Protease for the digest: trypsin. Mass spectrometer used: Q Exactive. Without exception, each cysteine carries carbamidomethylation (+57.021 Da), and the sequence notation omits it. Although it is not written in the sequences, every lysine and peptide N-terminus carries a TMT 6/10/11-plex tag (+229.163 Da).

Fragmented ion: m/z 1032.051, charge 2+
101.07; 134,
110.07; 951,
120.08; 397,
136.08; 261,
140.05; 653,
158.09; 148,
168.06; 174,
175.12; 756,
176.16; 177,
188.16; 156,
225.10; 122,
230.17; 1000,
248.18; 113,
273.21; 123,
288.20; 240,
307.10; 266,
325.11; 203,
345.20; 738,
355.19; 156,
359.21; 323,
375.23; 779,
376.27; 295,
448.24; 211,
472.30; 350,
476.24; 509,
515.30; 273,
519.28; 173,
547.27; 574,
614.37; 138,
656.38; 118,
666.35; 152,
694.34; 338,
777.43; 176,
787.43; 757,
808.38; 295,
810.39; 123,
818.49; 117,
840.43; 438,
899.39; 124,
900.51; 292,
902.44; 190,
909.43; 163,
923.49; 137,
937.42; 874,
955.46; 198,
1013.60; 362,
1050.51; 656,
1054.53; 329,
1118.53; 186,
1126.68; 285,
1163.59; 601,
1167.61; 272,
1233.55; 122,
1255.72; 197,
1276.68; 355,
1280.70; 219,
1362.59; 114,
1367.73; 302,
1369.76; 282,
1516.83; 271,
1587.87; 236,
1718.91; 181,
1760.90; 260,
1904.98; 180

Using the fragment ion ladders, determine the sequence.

The uncharged mass of the precursor at m/z 1032.051 (2+) is 2062.087 Da.

y series read C-terminus first; origin at water plus a proton (19.018):
y1 175.12: +156.10 = R
y3 375.23: +200.11 = a gap that fits L/I + S, or T + V (order open)
y(n) 787.43: +412.20 = an open gap
y(n) 900.51: +113.08 = L/I
y(n) 1013.60: +113.09 = L/I
y(n) 1126.68: +113.08 = L/I
y(n) 1255.72: +129.04 = E
y(n) 1369.76: +114.04 = N
y(n) 1516.83: +147.07 = F
y(n) 1587.87: +71.04 = A
y(n) 1718.91: +131.04 = M
Taking the last y ion from MH+ leaves 344.18 = D with the terminal +229.16

b series, N-terminal residue first, counted from a proton (1.007):
b1 345.20: +344.19 = D with the terminal +229.16
b2 476.24: +131.04 = M
b3 547.27: +71.03 = A
b4 694.34: +147.07 = F
b5 808.38: +114.04 = N
b6 937.42: +129.04 = E
b7 1050.51: +113.09 = L/I
b8 1163.59: +113.08 = L/I
b9 1276.68: +113.09 = L/I

These singly charged ions give only part of the sequence: DMAFNELLL[412.20 Da][200.11 Da]R. L is written for L/I.

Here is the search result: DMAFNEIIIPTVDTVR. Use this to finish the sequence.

412.20 Da is PTVD, whose residues add up to 412.196.
200.11 Da is TV, whose residues add up to 200.116.
The peptide's calculated mass is 2062.097 Da.

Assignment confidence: almost certain, 99%
Fragment assignments: 175.12: y_1 | 375.23: y_3 | 787.43: y_7 | 900.51: y_8 | 1013.60: y_9 | 1126.68: y_10 | 1255.72: y_11 | 1369.76: y_12 | 1516.83: y_13 | 1587.87: y_14 | 1718.91: y_15 | 345.20: b_1 | 476.24: b_2 | 547.27: b_3 | 694.34: b_4 | 808.38: b_5 | 937.42: b_6 | 1050.51: b_7 | 1163.59: b_8 | 1276.68: b_9 | 158.09: y_1-17 | 448.24: a_2 | 519.28: a_3 | 666.35: a_4 | 909.43: a_6 | 120.08: F immonium | 230.17: intact tag